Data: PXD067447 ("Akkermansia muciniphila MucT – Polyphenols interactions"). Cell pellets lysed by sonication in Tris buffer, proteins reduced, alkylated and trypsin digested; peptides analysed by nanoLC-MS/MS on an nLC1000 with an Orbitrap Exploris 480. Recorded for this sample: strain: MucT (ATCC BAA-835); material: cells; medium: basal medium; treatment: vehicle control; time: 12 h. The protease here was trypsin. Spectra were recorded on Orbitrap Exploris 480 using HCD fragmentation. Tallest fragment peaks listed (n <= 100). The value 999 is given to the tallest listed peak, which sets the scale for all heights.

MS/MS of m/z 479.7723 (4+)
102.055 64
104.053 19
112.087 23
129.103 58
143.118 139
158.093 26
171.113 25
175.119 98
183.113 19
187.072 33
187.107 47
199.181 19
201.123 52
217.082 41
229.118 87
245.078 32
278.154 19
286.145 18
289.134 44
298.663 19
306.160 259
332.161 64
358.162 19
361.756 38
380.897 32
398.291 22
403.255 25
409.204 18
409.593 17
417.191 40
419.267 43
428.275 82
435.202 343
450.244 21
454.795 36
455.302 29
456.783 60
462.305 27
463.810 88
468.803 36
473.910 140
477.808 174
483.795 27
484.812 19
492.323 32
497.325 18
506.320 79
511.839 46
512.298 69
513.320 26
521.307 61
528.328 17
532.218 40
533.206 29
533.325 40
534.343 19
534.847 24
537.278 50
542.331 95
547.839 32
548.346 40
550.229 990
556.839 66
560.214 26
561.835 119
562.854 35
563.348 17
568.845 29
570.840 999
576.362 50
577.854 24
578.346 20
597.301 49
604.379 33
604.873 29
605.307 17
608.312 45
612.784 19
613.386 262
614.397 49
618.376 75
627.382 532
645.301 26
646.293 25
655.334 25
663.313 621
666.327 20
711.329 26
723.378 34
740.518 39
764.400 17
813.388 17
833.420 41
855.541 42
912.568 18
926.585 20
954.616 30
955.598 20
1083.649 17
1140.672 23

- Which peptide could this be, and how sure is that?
  RLKTKLDVEGILDEMR, probability 0.99

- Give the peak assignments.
  102.055 = E immonium, 104.053 = M immonium, 112.087 = R-NH3 immonium, 143.118 = internal-GI-CO, 158.093 = y1-NH3, 171.113 = internal-GI, 175.119 = y1, 187.072 = internal-EG, 201.123 = internal-LD-CO, 217.082 = internal-DE-CO, 229.118 = internal-LD, 245.078 = internal-DE, 289.134 = y2-NH3, 306.160 = y2, 332.161 = y5²⁺, 358.162 = internal-LDE, 361.756 = b6-H2O²⁺, 380.897 = b10³⁺, 398.291 = b3, 417.191 = y3-H2O, 419.267 = b7-H2O²⁺, 428.275 = b7²⁺, 435.202 = y3, 468.803 = b8-H2O²⁺, 477.808 = b8²⁺, 532.218 = y4-H2O, 533.206 = y4-NH3, 533.325 = b9-H2O²⁺, 542.331 = b9²⁺, 550.229 = y4, 561.835 = b10-H2O²⁺, 570.840 = b10²⁺, 618.376 = b11-H2O²⁺, 627.382 = b11²⁺, 645.301 = y5-H2O, 646.293 = y5-NH3, 663.313 = y5, 740.518 = b6, 833.420 = y7, 855.541 = b7, 954.616 = b8, 1083.649 = b9, 1140.672 = b10
Looks chimeric with: QTLRDLCASFQR (3+), giving 450.244 = y3, 537.278 = y4, 608.312 = y5, 711.329 = y6